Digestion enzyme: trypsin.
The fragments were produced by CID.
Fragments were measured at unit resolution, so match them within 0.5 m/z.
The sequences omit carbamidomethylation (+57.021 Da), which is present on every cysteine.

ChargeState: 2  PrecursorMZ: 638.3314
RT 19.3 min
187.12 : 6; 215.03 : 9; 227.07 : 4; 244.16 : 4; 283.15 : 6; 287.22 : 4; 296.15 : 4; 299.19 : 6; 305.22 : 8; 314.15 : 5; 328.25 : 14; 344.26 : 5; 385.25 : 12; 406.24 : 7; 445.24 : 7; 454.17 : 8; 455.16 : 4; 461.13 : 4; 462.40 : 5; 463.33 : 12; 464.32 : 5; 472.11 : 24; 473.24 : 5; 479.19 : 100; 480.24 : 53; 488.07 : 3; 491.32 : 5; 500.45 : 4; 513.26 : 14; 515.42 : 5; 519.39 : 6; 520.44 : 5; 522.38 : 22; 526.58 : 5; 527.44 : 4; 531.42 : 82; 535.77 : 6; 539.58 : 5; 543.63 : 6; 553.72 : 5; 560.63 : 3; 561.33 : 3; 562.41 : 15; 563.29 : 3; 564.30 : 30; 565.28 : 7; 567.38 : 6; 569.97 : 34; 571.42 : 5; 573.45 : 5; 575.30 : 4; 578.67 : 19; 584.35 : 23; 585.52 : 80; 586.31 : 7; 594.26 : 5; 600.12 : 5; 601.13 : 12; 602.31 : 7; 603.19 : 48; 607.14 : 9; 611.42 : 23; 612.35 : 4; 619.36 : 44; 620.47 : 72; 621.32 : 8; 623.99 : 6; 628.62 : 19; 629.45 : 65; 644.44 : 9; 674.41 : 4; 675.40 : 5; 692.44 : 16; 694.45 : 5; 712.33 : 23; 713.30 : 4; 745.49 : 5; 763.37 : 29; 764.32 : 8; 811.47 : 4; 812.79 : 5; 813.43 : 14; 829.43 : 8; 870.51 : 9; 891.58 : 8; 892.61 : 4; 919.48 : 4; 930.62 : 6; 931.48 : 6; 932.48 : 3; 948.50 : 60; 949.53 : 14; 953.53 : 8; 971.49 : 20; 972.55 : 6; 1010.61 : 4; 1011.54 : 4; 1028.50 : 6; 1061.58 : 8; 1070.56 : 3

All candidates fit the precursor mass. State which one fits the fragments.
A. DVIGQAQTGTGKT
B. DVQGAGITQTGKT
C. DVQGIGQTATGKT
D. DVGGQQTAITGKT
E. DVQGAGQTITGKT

A, that is, DVIGQAQTGTGKT. Totals of matched b and y ions: 22 for A, 9 for B, 12 for C, 12 for D and 11 for E.

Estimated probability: 0.99
Fragment annotation: 305.22 is y3, 406.24 is y4, 463.33 is y5, 564.30 is y6, 692.44 is y7, 763.37 is y8, 948.50 is y10, 1061.58 is y11, 531.42 is y11++, 215.03 is b2, 328.25 is b3, 385.25 is b4, 513.26 is b5, 584.35 is b6, 712.33 is b7, 813.43 is b8, 870.51 is b9, 971.49 is b10, 1028.50 is b11, 287.22 is y3-H2O, 445.24 is y5-H2O, 674.41 is y7-H2O, 745.49 is y8-H2O, 931.48 is y10-NH3, 522.38 is y11-H2O++, 567.38 is b6-NH3, 694.45 is b7-H2O, 953.53 is b10-H2O, 187.12 is a2, 629.45 is prec-H2O++, 565.28 is y6 M+1, 713.30 is b7 M+1, 764.32 is y8 M+1, 932.48 is y10-NH3 M+1, 949.53 is y10 M+1, 972.55 is b10 M+1